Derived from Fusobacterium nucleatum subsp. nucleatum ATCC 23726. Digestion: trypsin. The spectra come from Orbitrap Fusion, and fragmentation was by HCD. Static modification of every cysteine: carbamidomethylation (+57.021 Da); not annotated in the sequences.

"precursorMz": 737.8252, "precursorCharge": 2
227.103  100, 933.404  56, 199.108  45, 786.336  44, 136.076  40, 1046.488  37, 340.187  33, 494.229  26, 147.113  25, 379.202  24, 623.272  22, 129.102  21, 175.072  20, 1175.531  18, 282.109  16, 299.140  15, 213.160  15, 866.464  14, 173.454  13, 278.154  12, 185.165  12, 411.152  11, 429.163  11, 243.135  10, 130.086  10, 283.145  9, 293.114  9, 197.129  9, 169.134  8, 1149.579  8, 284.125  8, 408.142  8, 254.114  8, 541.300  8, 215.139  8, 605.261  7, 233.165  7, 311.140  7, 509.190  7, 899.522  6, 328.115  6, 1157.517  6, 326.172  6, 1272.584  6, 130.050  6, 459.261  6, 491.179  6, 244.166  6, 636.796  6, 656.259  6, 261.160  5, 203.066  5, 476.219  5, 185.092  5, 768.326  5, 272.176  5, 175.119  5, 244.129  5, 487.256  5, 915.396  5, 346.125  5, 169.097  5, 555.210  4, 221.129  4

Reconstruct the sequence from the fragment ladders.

Charge 2+ and m/z 737.8252 put the neutral mass of the precursor at 1473.636 Da.

From a start of water plus a proton (19.018), the y ions read from the C-terminal end:
y1 147.113: +128.095 = K
y2 278.154: +131.041 = M
y3 379.202: +101.048 = T
y4 494.229: +115.027 = D
y5 623.272: +129.043 = E
y6 786.336: +163.064 = Y
y7 933.404: +147.068 = F
y8 1046.488: +113.084 = L/I
y9 1175.531: +129.043 = E
y10 1272.584: +97.053 = P
Delta (MH+ - last y): 202.06 = a gap that could be A + M, or D + S

b ions read from the N-terminal end; the starting point is a proton (1.007):
b2 203.066: +202.059 = a gap that could be A + M, or D + S
b4 429.163: +226.097 = a gap that could be E + P

What the steps support is [gap 202.059]PELFYEDTMK; they leave the rest open. L is written for L/I.

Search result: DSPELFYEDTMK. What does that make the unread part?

Gap 202.059 -> DS (202.059)
Its calculated mass is 1473.633 Da, and the precursor gives 1473.636.

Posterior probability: 0.99
Fragment assignments: 129.10 y1-H2O; 130.09 y1-NH3; 136.08 imm Y; 147.11 y1; 175.07 a2; 185.09 int SP; 199.11 int PE-CO; 203.07 b2; 215.14 int EL-CO; 227.10 int PE; 233.17 int LF-CO; 243.14 int EL; 261.16 int LF; 278.15 y2; 282.11 b3-H2O; 283.15 int FY-CO; 293.11 int YE; 311.14 int FY; 328.12 int EDT-H2O; 340.19 int PEL; 346.13 int EDT; 379.20 y3; 408.14 int YED; 411.15 b4-H2O; 429.16 b4; 476.22 y4-H2O; 487.26 int PELF; 494.23 y4; 509.19 int YEDT; 555.21 int FYED; 605.26 y5-H2O; 623.27 y5; 636.80 y10++; 768.33 y6-H2O; 786.34 y6; 915.40 y7-H2O; 933.40 y7; 1046.49 y8; 1157.52 y9-H2O; 1175.53 y9; 1272.58 y10